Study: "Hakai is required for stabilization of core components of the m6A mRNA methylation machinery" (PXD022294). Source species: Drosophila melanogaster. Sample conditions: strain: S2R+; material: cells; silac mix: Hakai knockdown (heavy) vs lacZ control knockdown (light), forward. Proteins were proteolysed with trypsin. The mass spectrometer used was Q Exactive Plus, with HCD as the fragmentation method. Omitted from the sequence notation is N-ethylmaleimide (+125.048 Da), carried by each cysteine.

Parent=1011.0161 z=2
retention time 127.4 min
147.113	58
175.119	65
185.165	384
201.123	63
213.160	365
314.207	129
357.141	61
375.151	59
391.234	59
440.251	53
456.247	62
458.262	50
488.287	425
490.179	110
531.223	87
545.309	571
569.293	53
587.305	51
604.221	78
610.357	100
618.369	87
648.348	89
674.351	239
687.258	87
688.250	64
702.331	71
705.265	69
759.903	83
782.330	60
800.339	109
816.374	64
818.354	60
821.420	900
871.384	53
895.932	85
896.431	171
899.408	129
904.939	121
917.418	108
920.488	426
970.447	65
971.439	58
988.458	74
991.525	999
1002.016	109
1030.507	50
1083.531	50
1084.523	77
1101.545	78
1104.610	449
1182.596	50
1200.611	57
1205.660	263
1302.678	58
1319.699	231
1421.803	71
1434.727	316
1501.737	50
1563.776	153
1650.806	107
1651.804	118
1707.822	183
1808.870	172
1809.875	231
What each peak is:
- 147.113: y(1)
- 185.165: a(2)
- 201.123: int VT
- 213.160: b(2)
- 314.207: b(3)
- 375.151: int TGSE
- 391.234: y(3)
- 440.251: b(5)-H2O
- 458.262: b(5)
- 488.287: y(4)
- 545.309: y(5)
- 569.293: b(6)-H2O
- 587.305: b(6)
- 674.351: y(6)
- 702.331: b(7)
- 816.374: b(8)
- 821.420: y(7)
- 895.932: y(17)-H2O²⁺
- 896.431: y(17)-NH3²⁺
- 899.408: b(9)-H2O
- 904.939: y(17)²⁺
- 917.418: b(9)
- 920.488: y(8)
- 991.525: y(9)
- 1002.016: prec-H2O²⁺
- 1030.507: b(10)
- 1083.531: b(11)-H2O
- 1084.523: b(11)-NH3
- 1101.545: b(11)
- 1104.610: y(10)
- 1182.596: b(12)-H2O
- 1200.611: b(12)
- 1205.660: y(11)
- 1302.678: y(12)-NH3
- 1319.699: y(12)
- 1434.727: y(13)
- 1563.776: y(14)
- 1650.806: y(15)
- 1651.804: y(15) iso1
- 1707.822: y(16)
- 1808.870: y(17)
- 1809.875: y(17) iso1
Plausible peptides: {"IVTGSEDNTIAVFEGPPFK": "high"}
Monoisotopic mass: 2020.0153 Da | Error: +1.1 ppm | Cleavages seen: 16 of 18 | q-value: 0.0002 | Observed mass: 2020.018 Da | Order taken from the database: I1-V2, P17-F18